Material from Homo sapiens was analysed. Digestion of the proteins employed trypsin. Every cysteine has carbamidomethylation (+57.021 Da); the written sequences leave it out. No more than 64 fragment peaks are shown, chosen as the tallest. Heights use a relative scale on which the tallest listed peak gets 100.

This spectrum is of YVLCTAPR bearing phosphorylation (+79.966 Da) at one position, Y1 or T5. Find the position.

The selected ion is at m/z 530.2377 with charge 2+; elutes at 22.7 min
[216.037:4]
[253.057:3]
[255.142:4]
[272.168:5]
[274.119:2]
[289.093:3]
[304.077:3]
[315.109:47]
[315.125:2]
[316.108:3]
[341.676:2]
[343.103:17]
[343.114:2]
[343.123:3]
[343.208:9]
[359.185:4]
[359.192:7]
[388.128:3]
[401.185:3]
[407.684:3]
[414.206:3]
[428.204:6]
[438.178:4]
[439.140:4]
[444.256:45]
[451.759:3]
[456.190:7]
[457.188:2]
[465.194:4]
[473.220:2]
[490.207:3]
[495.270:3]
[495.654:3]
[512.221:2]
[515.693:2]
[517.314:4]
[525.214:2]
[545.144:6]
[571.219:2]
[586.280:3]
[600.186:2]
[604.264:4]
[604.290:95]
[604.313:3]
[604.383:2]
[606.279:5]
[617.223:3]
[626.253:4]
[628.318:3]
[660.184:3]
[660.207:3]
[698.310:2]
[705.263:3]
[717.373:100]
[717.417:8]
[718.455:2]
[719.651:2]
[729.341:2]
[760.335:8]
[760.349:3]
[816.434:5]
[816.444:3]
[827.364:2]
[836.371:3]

Agreement with y4 at 444.256, y5 at 604.290 and y6 at 717.373 is found for Y1 but not for T5. Site assignment: Y1 (Y[+79.9663]VLCTAPR).

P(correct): 0.99
Fragment ions:
m/z 255.142: y2-NH3
m/z 272.168: y2
m/z 315.109: a2
m/z 343.103: b2
m/z 343.208: y3
m/z 359.192: y6++
m/z 438.178: b3-H2O
m/z 444.256: y4
m/z 456.190: b3
m/z 586.280: y5-H2O
m/z 604.290: y5
m/z 717.373: y6
m/z 816.444: y7